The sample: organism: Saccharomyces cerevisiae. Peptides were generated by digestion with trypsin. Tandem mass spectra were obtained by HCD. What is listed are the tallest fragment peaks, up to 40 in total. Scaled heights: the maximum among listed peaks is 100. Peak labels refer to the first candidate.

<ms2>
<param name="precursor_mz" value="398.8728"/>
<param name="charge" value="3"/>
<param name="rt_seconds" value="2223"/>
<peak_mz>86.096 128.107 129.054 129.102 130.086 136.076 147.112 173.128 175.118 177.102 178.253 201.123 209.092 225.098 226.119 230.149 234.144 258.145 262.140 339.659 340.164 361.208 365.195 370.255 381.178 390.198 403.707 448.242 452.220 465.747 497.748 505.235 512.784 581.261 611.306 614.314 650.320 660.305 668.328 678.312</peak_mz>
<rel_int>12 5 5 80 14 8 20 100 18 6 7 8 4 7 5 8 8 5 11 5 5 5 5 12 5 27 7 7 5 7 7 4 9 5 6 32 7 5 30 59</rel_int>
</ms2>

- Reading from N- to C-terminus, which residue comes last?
  Residue: lysine (K).

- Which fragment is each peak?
  y1 +K = 147.112, y2 +S = 234.144, y3 +M(+15.99) = 381.178, y4 +A = 452.220, y5 +E = 581.261, y6 +P = 678.312, y6^2 = 339.659, y7^2 +K = 403.707, y9^2 +ST = 497.748, b2 +SI = 201.123, y1-18 = 129.102, y1-17 = 130.086, y6-64 = 614.314, y6-18 = 660.305, y9-64^2 = 465.747, a2 = 173.128, int(TK) = 230.149, L/I immonium = 86.096

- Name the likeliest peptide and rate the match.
  SISTKPEAM(+15.99)SK
How sure: 0.99

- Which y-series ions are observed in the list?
  y1, y2, y3, y4, y5, y6, y7 and y9.

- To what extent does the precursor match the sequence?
  +0.3 ppm, based on a calculated m/z of 398.8727.

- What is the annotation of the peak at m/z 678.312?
  Assignment for m/z 678.312: y6, i.e. the last 6 residues (PEAMSK), charge 1+.